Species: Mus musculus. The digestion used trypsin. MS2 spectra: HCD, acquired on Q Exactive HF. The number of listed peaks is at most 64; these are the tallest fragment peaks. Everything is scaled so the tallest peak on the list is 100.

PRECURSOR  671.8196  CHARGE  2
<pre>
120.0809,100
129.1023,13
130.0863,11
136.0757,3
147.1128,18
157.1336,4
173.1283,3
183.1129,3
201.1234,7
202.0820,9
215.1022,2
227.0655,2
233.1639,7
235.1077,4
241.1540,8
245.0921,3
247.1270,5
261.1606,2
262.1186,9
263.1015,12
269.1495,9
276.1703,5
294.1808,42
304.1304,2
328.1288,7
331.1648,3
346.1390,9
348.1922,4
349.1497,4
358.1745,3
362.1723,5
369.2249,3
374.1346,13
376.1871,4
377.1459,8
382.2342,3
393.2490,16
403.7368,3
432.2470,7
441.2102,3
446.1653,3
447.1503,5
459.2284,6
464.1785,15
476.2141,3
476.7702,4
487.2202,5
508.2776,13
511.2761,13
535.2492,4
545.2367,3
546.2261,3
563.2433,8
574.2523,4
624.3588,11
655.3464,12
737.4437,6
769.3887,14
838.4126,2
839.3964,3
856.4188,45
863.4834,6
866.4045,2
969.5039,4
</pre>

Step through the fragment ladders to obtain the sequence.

Since the precursor at m/z 671.8196 has charge 2+, its neutral mass is 1341.625 Da.

Reading the y ions from the C-terminus, with water plus a proton (19.018) as the start:
y1 147.1128: +128.0950 = K
y2 294.1808: +147.0680 = F
y3 393.2490: +99.0682 = V
y4 508.2776: +115.0286 = D
y5 655.3464: +147.0688 = F
y6 769.3887: +114.0423 = N
y7 856.4188: +87.0301 = S
y8 969.5039: +113.0851 = L/I
From the final y ion to the whole peptide (MH+): 373.13 = a gap that this step does not resolve

b series, reading in from the N-terminus, initial value a proton (1.007):
b? 227.0655: +226.0582 = a gap that this step does not resolve
b? 374.1346: +147.0691 = F
b? 487.2202: +113.0856 = L/I
b? 574.2523: +87.0321 = S

What the steps support is [226.0582 Da]FLSNFDVFK; they leave the rest open. L = Leu or Ile.

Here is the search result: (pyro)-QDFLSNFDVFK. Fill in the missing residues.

(pyro)-QD weighs 226.059, for the gap of 226.0582.
Its calculated mass is 1341.624 Da, and the precursor gives 1341.625.

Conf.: very high, 99%
What each peak is:
| m/z | ion |
|---|---|
| 120.0809 | F immonium |
| 129.1023 | y1-H2O |
| 130.0863 | y1-NH3 |
| 147.1128 | y1 |
| 173.1283 | int LS-CO |
| 183.1129 | int LS-H2O |
| 201.1234 | int LS |
| 202.0820 | int SN |
| 215.1022 | int DV |
| 227.0655 | b2 |
| 233.1639 | int FL-CO |
| 235.1077 | int DF-CO |
| 261.1606 | int FL |
| 262.1186 | int NF |
| 263.1015 | int DF |
| 276.1703 | y2-H2O |
| 294.1808 | y2 |
| 346.1390 | a3 |
| 348.1922 | int FLS |
| 349.1497 | int SNF |
| 362.1723 | int FDV |
| 374.1346 | b3 |
| 376.1871 | int DFL |
| 377.1459 | int NFD |
| 393.2490 | y3 |
| 464.1785 | int SNFD |
| 476.2141 | int NFDV |
| 487.2202 | b4 |
| 508.2776 | y4 |
| 574.2523 | b5 |
| 655.3464 | y5 |
| 769.3887 | y6 |
| 838.4126 | y7-H2O |
| 839.3964 | y7-NH3 |
| 856.4188 | y7 |
| 969.5039 | y8 |